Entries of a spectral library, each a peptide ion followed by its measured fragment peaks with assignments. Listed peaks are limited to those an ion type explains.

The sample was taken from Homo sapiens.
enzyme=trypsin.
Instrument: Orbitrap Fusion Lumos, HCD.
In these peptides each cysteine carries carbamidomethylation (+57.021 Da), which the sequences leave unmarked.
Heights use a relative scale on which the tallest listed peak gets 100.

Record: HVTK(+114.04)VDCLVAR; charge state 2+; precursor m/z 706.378
1175.620 100.00 y9
237.134 41.06 b2
209.139 39.52 a2
1274.685 18.29 y10
697.374 16.33 parent-H2O++
1074.569 12.68 y8
733.370 12.39 y6
618.341 11.04 y5
832.439 9.83 y7
Confidence: 99%